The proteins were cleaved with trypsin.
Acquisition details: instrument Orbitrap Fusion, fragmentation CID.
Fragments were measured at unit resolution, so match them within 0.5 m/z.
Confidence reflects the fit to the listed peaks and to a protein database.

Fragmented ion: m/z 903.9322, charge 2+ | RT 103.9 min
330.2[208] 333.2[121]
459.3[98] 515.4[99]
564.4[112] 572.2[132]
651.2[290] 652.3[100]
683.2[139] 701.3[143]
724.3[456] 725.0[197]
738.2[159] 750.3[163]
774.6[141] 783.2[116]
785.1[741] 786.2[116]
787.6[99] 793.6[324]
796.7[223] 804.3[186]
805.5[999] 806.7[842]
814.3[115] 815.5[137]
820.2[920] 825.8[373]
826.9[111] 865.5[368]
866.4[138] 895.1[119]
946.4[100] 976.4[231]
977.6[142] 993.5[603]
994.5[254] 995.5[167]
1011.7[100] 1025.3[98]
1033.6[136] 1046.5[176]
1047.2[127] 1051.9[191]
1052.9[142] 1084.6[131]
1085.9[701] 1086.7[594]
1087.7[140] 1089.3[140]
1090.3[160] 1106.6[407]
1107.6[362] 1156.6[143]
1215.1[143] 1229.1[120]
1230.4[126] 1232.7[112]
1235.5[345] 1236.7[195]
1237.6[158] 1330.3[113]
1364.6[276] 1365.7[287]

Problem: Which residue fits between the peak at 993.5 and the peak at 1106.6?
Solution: The spacing of 113.1 matches leucine or isoleucine (L/I), whose residue mass is 113.1.

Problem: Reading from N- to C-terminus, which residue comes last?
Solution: K = lysine.

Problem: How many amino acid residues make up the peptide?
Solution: Residue count: 15.

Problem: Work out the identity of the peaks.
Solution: 333.2 = y2 +WK, 564.4 = y4 +C[+57.0215]A, 651.2 = y5 +S, 750.3 = y6 +V, 865.5 = y7 +D, 993.5 = y8 +Q, 1106.6 = y9 +I, 1235.5 = y10 +E, 1364.6 = y11 +E, 330.2 = b3 +LES, 572.2 = b5 +LE, 701.3 = b6 +E, 1156.6 = b10, 976.4 = y8-NH3, 895.1 = p-H2O²⁺, 652.3 = y5 iso1, 866.4 = y7 iso1, 994.5 = y8 iso1, 1107.6 = y9 iso1, 1236.7 = y10 iso1, 1365.7 = y11 iso1

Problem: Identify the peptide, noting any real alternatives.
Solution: LESLEEIQDVSC[+57.0215]AWK
Estimated probability: 99%

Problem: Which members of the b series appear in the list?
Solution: b3, b5, b6 and b10.

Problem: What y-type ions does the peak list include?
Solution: y2, y4, y5, y6, y7, y8, y9, y10 and y11.

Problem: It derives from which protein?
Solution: ATP-dependent RNA helicase DDX50 (DDX50, Q9BQ39), residues 592 to 606.

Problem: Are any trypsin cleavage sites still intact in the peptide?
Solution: No missed sites.